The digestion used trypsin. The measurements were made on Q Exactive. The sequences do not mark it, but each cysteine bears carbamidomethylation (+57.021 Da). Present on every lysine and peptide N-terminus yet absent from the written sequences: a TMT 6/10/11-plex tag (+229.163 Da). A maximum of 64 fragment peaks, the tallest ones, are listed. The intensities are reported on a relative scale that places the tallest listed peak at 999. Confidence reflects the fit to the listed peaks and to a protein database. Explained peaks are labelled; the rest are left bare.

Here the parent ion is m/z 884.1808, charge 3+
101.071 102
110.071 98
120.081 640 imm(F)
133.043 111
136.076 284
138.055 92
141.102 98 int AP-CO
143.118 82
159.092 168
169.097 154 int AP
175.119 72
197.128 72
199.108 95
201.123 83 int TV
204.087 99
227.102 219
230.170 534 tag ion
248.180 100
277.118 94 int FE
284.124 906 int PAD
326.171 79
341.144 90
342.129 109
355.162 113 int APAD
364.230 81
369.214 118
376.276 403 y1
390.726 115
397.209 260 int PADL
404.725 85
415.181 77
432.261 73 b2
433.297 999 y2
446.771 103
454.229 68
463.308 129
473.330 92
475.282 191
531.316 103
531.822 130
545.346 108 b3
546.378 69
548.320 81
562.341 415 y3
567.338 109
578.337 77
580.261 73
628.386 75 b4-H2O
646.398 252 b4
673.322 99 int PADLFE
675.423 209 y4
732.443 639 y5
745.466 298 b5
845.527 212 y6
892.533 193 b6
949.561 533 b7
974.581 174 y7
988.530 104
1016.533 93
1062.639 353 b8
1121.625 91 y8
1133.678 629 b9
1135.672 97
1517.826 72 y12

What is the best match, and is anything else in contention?
TTLTVFGLAPADLFEIGLEGK [0.90]

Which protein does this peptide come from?
Apolipoprotein B (APOB, A0A8I3S4D1), residues 670 to 690; it is shared, with other genes numbering 1.

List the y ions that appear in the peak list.
y1, y2, y3, y4, y5, y6, y7, y8 and y12.

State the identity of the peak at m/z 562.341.
The ion y3 gives the peak at m/z 562.341; it corresponds to the last 3 residues (EGK), charge 1+.

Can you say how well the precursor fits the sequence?
The m/z calculates to 884.1751, so the error is +6.4 ppm.